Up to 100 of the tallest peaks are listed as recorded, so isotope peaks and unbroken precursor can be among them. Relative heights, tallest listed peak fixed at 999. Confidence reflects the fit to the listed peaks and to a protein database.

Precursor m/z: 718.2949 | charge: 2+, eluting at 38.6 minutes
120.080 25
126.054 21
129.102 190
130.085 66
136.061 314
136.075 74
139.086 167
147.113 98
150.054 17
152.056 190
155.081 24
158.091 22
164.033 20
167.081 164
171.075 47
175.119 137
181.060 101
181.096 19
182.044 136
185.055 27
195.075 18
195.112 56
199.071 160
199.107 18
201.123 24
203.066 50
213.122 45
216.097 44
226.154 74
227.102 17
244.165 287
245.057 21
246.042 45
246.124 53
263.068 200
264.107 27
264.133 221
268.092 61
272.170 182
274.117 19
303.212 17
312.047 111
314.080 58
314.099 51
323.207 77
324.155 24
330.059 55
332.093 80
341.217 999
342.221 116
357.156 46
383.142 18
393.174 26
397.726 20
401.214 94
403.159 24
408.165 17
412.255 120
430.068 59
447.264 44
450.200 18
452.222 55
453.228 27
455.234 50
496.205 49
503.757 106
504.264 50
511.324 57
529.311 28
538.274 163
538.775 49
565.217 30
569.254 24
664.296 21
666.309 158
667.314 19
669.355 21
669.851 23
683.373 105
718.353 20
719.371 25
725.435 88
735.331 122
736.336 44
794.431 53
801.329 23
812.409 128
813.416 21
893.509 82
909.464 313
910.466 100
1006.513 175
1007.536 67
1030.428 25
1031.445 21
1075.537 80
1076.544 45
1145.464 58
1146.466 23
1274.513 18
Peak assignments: 147.113: y(1) +K, 244.165: y(2) +P, 341.217: y(3) +P, 412.255: y(4) +A, 511.324: y(5) +V, 683.373: y(7) +GD, 812.409: y(8) +E, 909.464: y(9) +P, 455.234: y(9)^2, 1006.513: y(10) +P, 503.757: y(10)^2, 263.068: b(2) +DM(+15.99), 430.068: b(3) +S(+79.97), 129.102: y(1)-18, 130.085: y(1)-17, 226.154: y(2)-18, 323.207: y(3)-18, 1075.537: y(11)-98, 538.274: y(11)-98^2, 199.071: b(2)-64, 245.057: b(2)-18, 332.093: b(3)-98, 195.112: int. PP, 199.107: int. PE-28, 227.102: int. PE, 324.155: int. PPE, 496.205: int. PPEGD, 569.254: int. PEGDVA, 342.221: y(3)+i, 504.264: y(10)^2+i, 538.775: y(11)-98^2+i, 813.416: y(8)+i, 910.466: y(9)+i, 1076.544: y(11)-98+i
Matches:
1) DM(+15.99)S(+79.97)PPEGDVAPPK, 0.99
Molecular formula: C57H91N14O25PS
Bonds covered: 10 of 12
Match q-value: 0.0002
Order not fixed by the main ion series: D1-M2, G7-D8

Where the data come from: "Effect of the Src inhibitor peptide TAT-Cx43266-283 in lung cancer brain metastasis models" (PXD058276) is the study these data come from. organism=Mus musculus. The study tests whether the Src inhibitor peptide TAT-Cx43266-283 acts against lung cancer brain metastasis, using cancer stem cells from the murine LLC lung cancer line in vitro and as intracranial implants in immunocompetent mice. Phosphoproteomics of cells or brain tumour tissue was used to find signalling pathways changed by the peptide. Sample details: extract: phosphopeptides (titanium dioxide enrichment). For digestion, trypsin was used. Measurements were performed with Q Exactive as the instrument.